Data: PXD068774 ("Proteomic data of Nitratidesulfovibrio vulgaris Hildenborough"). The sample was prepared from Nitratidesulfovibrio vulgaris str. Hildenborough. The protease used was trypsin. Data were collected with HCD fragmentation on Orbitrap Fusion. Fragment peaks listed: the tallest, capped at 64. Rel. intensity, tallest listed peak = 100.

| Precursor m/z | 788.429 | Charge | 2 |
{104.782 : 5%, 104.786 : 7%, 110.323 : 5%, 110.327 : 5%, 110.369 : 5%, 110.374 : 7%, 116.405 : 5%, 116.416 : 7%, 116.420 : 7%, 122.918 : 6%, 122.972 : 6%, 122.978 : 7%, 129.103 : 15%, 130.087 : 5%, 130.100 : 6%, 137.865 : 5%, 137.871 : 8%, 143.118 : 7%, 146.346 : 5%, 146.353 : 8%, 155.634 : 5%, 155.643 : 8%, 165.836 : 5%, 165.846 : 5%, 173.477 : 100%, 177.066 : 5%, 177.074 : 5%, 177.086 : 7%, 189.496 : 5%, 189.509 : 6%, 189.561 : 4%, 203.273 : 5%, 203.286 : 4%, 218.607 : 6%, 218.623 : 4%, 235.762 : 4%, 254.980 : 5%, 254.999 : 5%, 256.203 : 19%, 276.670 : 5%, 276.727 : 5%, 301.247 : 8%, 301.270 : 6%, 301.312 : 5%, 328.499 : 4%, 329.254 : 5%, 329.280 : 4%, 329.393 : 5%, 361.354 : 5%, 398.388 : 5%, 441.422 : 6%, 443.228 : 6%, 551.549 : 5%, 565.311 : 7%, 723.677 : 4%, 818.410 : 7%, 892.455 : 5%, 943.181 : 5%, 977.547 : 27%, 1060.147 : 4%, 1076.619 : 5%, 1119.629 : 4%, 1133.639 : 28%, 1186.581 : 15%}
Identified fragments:
mz,ion
443.228,b5
565.311,y5
977.547,y9
1076.619,y10
1133.639,y11
Best hit: ATGNVGVGIIEGYGLR
Conf.: fairly high
Mods: none
Molecular formula: C69H114N20O22
Theoretical neutral mass: 1574.8417 Da
Backbone bonds with an ion: 4 of 15
Residues the ladder does not order: A1-V5, G8-E11, G12-R16